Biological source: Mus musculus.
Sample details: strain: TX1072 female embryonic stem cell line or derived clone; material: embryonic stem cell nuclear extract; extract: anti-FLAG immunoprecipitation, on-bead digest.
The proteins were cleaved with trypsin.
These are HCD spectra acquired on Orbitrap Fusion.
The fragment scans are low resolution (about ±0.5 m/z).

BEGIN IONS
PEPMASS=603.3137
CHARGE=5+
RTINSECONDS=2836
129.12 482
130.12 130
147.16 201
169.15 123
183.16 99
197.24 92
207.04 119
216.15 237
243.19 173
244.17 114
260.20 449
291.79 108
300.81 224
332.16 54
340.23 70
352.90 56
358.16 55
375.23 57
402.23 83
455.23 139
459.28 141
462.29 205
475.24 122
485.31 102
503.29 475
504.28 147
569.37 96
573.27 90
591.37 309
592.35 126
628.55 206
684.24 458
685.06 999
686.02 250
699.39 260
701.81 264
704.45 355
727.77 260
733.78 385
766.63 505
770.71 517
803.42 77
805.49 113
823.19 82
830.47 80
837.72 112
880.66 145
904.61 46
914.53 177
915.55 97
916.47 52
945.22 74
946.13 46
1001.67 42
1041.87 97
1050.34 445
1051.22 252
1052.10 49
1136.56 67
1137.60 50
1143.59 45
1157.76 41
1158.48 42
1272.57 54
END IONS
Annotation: 147.16 = y1, 260.20 = y2, 375.23 = y3, 462.29 = y4, 591.37 = y5, 704.45 = y6, 352.90 = y6 2+, 701.81 = y12 2+, 766.63 = y13 2+, 823.19 = y14 2+, 880.66 = y15 2+, 945.22 = y16 2+, 1001.67 = y17 2+, 1050.34 = y18 2+, 1157.76 = y20 2+, 837.72 = y22 3+, 402.23 = b4, 503.29 = b5, 300.81 = b6 2+, 699.39 = b7, 914.53 = b9, 685.06 = b13 2+, 684.24 = b19 3+, 727.77 = b20 3+, 770.71 = b21 3+, 129.12 = y1-H2O, 243.19 = y2-NH3, 358.16 = y3-NH3, 573.27 = y5-H2O, 1158.48 = y10-NH3, 485.31 = b5-H2O, 216.15 = a2, 475.24 = a5, 504.28 = b5 isotope, 592.35 = y5 isotope, 915.55 = b9 isotope
Putative peptide: SRGTTPVSKPLEDIEARPDMQLESDLK - 99%
Chemical formula: C127H214N36O46S | Intensity explained: 73% | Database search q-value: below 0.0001 | From protein: Supervillin (Svil, Q8K4L3) | Taxon: Mus musculus | Order not shown by the fragments: S1-T4, S8-K9, A16-D19